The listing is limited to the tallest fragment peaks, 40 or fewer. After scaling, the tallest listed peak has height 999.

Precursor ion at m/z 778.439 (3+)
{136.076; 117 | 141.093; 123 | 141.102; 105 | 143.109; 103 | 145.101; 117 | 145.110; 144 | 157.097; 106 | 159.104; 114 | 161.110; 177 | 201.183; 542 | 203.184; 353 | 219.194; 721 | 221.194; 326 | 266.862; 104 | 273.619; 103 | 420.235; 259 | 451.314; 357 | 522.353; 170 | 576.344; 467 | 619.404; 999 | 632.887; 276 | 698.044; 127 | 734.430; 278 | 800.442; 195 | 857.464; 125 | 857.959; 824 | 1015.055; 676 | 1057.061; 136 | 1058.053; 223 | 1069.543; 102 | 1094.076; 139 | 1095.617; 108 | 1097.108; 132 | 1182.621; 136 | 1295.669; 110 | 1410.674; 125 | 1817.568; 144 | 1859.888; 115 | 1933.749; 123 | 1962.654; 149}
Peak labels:
Y immonium: 136.08
b1: 420.24
y1: 451.31
y2: 522.35
b5++: 576.34
y3: 619.40
b6++: 632.89
y4: 734.43
b9++: 800.44
b10++: 857.96
y7: 1069.54
y8: 1182.62
ID: [iTRAQ8plex]-DAIK[iTRAQ8plex]DIGYDDPAK[iTRAQ8plex] (confidence 0.99)
Mods: an iTRAQ 8-plex tag on the N-terminus, an iTRAQ 8-plex tag on K4 and an iTRAQ 8-plex tag on K13; Molecular formula: C83[13C]21H169N24[15N]3O32; Monoisotopic mass: 2332.3043 Da; Matched intensity: 43%; Bonds covered: 7 of 12

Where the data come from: The sample derives from Phaeodactylum tricornutum. Recorded for this sample: material: cells; fraction: fraction 1. MS used: LTQ Orbitrap Velos.